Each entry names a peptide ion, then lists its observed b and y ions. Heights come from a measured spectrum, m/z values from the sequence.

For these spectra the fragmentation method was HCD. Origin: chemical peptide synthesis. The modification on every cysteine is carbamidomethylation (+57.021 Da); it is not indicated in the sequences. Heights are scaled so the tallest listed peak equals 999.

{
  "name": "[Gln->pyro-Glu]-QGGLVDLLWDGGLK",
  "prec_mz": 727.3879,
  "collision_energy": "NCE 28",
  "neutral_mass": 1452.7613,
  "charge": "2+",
  "mass_to_charge": [147.113,260.197,317.218,339.166,374.240,438.235,489.267,553.262,558.308,614.850,666.346,675.346,779.430,788.430,901.514,965.509,1016.541,1115.609],
  "height": [100,40,30,569,120,490,200,549,30,10,300,699,90,519,230,30,999,180],
  "assignment": ["y1+","y2+","y3+","b4+","y4+","b5+","y5+","b6+","y10++","y11++","b7+","y6+","b8+","y7+","y8+","b9+","y9+","y10+"]
}

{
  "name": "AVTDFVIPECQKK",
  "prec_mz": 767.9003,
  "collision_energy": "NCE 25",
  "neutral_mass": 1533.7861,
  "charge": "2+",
  "mass_to_charge": [147.113,171.113,272.160,275.208,387.187,534.256,563.297,574.810,632.324,633.324,682.848,732.382,746.408,789.392,902.476,1001.545,1148.613,1263.640,1364.688],
  "height": [20,60,40,20,80,180,30,70,50,300,310,20,170,999,410,220,70,50,40],
  "assignment": ["y1+","b2+","b3+","y2+","b4+","b5+","y4+","y9++","y10++","b6+","y11++","y12++","b7+","y6+","y7+","y8+","y9+","y10+","y11+"]
}

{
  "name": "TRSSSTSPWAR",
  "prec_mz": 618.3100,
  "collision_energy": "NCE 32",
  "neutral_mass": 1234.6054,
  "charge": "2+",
  "mass_to_charge": [175.119,246.156,258.156,402.704,529.288,531.254,567.786,616.320,620.300,707.332,717.368,804.400,891.432,978.464,990.464,1061.501],
  "height": [999,60,190,60,220,100,80,140,100,370,220,240,240,829,200,340],
  "assignment": ["y1+","y2+","b2+","y7++","y4+","b10++","y10++","y5+","b6+","b7+","y6+","y7+","y8+","y9+","b9+","b10+"]
}

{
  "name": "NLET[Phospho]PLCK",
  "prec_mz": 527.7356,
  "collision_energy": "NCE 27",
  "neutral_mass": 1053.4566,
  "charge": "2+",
  "mass_to_charge": [147.113,228.134,307.143,357.177,420.228,470.714,517.280,698.294,827.337,940.421],
  "height": [170,480,210,100,50,310,629,230,999,90],
  "assignment": ["y1+","b2+","y2+","b3+","y3+","y7++","y4+","y5+","y6+","y7+"]
}

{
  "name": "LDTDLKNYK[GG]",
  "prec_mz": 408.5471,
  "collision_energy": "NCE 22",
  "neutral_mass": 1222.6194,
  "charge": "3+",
  "mass_to_charge": [229.118,261.156,330.166,343.690,390.224,424.219,445.193,447.738,482.243,498.261,538.262,555.775,558.277,666.357,686.372,779.441,800.415,894.468,963.478],
  "height": [769,360,90,30,310,160,260,170,30,779,140,999,40,250,10,250,40,210,20],
  "assignment": ["b2+","y1+","b3+","b6++","y5++","y2+","b4+","y6++","b8++","y7++","y3+","y8++","b5+","y4+","b6+","y5+","b7+","y6+","b8+"]
}

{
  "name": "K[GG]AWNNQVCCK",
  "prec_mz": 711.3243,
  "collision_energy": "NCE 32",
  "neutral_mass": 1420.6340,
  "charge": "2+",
  "mass_to_charge": [147.113,307.143,314.182,467.174,500.262,566.242,694.301,808.344,922.387,1108.466,1179.503],
  "height": [120,519,310,739,280,200,200,340,509,999,360],
  "assignment": ["y1+","y2+","b2+","y3+","b3+","y4+","y5+","y6+","y7+","y8+","y9+"]
}

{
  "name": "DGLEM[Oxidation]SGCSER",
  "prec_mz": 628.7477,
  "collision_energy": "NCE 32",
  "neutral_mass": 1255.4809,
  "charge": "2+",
  "mass_to_charge": [173.056,175.119,286.140,304.162,391.194,415.182,421.660,486.181,542.724,551.224,562.218,608.246,695.278,842.313,953.334,971.356],
  "height": [90,170,320,70,190,120,60,40,40,130,40,480,999,659,140,529],
  "assignment": ["b2+","y1+","b3+","y2+","y3+","b4+","y7++","y8++","y9++","y4+","b5+","y5+","y6+","y7+","b9+","y8+"]
}

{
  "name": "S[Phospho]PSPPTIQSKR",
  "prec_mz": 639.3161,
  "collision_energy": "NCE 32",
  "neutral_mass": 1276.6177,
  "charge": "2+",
  "mass_to_charge": [175.119,265.058,352.090,390.246,415.248,463.775,507.291,518.305,555.817,631.389,732.436,829.489,926.542,1013.574],
  "height": [30,110,40,20,90,999,50,40,60,30,50,220,420,40],
  "assignment": ["y1+","b2+","b3+","y3+","y7++","y8++","y9++","y4+","y10++","y5+","y6+","y7+","y8+","y9+"]
}

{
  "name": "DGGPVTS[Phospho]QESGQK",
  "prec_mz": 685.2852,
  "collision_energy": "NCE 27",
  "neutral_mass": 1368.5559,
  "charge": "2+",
  "mass_to_charge": [147.113,173.056,230.077,275.171,327.130,332.193,419.225,426.198,527.246,548.267,570.750,599.261,843.324,944.372,1043.441,1140.493,1223.458],
  "height": [120,40,100,30,210,120,220,360,130,120,999,370,410,539,100,60,50],
  "assignment": ["y1+","b2+","b3+","y2+","b4+","y3+","y4+","b5+","b6+","y5+","y10++","y11++","y7+","y8+","y9+","y10+","b12+"]
}

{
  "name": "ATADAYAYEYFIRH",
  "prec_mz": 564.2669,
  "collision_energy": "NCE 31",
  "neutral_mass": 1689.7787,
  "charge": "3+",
  "mass_to_charge": [156.077,173.092,244.129,286.669,312.178,359.156,368.200,425.262,430.193,432.722,514.253,549.772,572.330,593.257,631.304,666.822,724.336,735.394,759.854,810.378,864.436,1027.500,1098.537,1261.600,1332.637],
  "height": [494,939,30,50,434,111,131,343,50,61,272,333,686,61,454,404,585,868,696,121,807,999,737,151,40],
  "assignment": ["y1+","b2+","b3+","y4++","y2+","b4+","y5++","y3+","b5+","y6++","y7++","y8++","y4+","b6+","y9++","y10++","y11++","y5+","y12++","y13++","y6+","y7+","y8+","y9+","y10+"]
}

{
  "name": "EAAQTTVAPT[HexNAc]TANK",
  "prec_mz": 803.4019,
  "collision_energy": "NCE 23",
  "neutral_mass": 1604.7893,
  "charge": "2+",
  "mass_to_charge": [201.087,261.156,272.124,332.193,400.183,501.230,602.278,701.346,772.384,834.420,905.457,1004.526,1105.573,1206.621],
  "height": [30,30,30,50,210,240,160,420,230,629,999,500,350,370],
  "assignment": ["b2+","y2+","b3+","y3+","b4+","b5+","b6+","b7+","b8+","y6+","y7+","y8+","y9+","y10+"]
}

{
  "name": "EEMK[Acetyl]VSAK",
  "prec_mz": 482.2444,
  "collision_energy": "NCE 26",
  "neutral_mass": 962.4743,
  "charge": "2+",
  "mass_to_charge": [147.113,218.150,259.092,287.682,305.182,353.202,404.250,417.723,560.238,574.356,705.396,834.439],
  "height": [180,170,150,60,949,470,999,10,20,659,689,50],
  "assignment": ["y1+","y2+","b2+","y5++","y3+","y6++","y4+","y7++","b4+","y5+","y6+","y7+"]
}

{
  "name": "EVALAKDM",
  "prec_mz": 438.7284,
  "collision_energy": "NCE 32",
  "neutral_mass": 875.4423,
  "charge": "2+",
  "mass_to_charge": [150.058,229.118,265.085,289.154,300.155,393.180,464.217,577.301,648.339,747.407],
  "height": [80,220,100,50,60,649,999,270,410,20],
  "assignment": ["y1+","b2+","y2+","y5++","b3+","y3+","y4+","y5+","y6+","y7+"]
}

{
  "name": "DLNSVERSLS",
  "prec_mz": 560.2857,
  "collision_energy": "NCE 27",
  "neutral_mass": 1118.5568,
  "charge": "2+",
  "mass_to_charge": [106.050,219.134,229.118,306.166,343.161,389.209,407.706,430.193,446.230,451.222,462.267,507.764,529.262,591.310,690.378,777.410,814.405,891.453,901.437,1014.521],
  "height": [150,83,682,17,300,17,83,233,216,200,200,83,50,999,633,833,100,982,366,133],
  "assignment": ["y1+","y2+","b2+","y3+","b3+","y7++","b7++","b4+","y8++","b8++","y4+","b9++","b5+","y5+","y6+","y7+","b7+","y8+","b8+","b9+"]
}